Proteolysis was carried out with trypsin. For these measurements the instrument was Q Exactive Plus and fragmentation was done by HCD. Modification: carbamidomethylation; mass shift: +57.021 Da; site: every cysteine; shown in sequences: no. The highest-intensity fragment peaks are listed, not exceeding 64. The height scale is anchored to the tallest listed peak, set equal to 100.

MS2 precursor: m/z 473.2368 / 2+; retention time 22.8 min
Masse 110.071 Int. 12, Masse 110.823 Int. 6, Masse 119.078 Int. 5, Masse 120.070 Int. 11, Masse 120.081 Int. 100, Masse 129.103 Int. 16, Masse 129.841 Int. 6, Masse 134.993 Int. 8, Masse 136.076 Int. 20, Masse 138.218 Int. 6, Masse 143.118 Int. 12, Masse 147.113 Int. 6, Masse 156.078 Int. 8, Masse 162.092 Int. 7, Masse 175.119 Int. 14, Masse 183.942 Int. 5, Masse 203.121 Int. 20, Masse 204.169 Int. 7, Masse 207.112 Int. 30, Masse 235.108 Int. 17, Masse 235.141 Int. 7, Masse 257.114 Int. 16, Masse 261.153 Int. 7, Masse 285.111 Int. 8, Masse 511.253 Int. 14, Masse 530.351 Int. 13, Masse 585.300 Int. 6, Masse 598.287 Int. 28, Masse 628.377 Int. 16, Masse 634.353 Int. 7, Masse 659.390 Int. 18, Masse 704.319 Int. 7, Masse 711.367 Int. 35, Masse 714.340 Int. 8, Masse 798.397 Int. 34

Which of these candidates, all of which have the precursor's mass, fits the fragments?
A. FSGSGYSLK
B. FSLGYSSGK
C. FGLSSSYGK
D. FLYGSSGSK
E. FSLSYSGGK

Candidate E, FSLSYSGGK. The b and y ions that match come to 4 for A, 5 for B, 2 for C, 2 for D and 7 for E.

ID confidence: secure
Peaks accounted for: 120.081 [immonium F], 129.103 [y1-H2O], 136.076 [immonium Y], 147.113 [y1], 207.112 [a2], 235.108 [b2], 261.153 [y3], 511.253 [y5], 598.287 [b5], 711.367 [y7], 798.397 [y8]